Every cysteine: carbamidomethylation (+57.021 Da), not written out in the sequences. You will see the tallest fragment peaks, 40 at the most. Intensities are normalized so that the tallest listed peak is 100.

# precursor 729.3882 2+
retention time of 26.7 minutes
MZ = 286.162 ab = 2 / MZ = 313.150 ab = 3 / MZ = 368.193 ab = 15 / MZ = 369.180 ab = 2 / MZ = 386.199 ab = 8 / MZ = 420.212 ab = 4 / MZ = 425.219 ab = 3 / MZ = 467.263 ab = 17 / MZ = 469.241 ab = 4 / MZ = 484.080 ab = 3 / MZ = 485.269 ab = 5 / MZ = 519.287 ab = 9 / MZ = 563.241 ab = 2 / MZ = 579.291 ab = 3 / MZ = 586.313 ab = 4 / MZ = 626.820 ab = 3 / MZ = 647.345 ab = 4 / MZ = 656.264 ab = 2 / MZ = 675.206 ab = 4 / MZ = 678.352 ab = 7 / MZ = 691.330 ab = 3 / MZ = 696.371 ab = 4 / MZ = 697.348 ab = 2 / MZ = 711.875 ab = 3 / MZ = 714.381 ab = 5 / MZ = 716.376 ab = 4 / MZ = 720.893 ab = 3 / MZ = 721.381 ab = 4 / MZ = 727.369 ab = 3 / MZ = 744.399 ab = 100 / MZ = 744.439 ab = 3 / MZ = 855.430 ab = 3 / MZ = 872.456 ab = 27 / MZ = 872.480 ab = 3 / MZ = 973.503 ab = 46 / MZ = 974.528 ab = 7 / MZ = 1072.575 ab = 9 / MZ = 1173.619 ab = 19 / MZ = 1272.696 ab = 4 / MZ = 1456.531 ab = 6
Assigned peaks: 420.212 [y4+], 519.287 [y5+], 647.345 [y7+], 744.399 [y8+], 872.456 [y9+], 973.503 [y10+], 1072.575 [y11+], 1173.619 [y12+], 1272.696 [y13+], 386.199 [b4+], 485.269 [b5+], 586.313 [b6+], 714.381 [b7+], 727.369 [y8-NH3+], 855.430 [y9-NH3+], 368.193 [b4-H2O+], 369.180 [b4-NH3+], 467.263 [b5-H2O+], 696.371 [b7-H2O+], 697.348 [b7-NH3+]
Shortlist:
1. GQVTVTQPGAVSSAR (99%)
Chemical formula: C60H104N20O22
Error: -1.1 ppm
Matched intensity: 80%
Bond coverage: 9 of 14
Observed mass: 1456.762 Da

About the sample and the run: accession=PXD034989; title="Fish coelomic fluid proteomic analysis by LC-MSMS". Digestion protease: trypsin. The spectra were recorded on timsTOF Pro.